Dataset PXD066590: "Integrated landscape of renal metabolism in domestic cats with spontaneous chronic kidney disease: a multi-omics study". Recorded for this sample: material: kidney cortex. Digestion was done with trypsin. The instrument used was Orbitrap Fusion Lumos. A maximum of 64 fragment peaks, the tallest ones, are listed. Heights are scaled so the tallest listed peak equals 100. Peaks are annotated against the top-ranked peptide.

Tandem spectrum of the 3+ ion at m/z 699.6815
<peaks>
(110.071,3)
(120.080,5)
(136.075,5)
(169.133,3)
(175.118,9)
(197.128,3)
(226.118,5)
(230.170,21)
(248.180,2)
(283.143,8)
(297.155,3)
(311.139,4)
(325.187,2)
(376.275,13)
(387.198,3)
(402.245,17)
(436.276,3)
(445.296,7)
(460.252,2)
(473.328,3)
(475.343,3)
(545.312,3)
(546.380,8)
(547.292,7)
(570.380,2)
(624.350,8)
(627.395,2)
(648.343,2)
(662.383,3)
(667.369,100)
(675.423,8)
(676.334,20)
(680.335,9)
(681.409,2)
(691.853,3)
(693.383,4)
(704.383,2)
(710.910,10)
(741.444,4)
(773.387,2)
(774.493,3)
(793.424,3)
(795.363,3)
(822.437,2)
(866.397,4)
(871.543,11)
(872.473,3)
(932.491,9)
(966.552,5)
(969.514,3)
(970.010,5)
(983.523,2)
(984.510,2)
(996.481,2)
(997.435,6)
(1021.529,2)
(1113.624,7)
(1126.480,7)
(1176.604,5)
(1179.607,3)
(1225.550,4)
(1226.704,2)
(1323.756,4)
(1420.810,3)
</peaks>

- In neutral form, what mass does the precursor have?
  2096.023 Da, obtained as 3 × (m/z − 1.00728).

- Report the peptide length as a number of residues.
  A total of 18 residues.

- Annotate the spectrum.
  175.118 y1 +R
460.252 y4 +AVD
680.335 y6 +GY
795.363 y7 +D
866.397 y8 +A
997.435 y9 +M
1126.480 y10 +E
1225.550 y11 +V
445.296 b2 +SK(+229.16)
741.444 b6
136.075 immonium Y
230.170 intact tag

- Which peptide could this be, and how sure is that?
  SK(+229.16)PGAAMVEMADGYAVDR - confident, 99%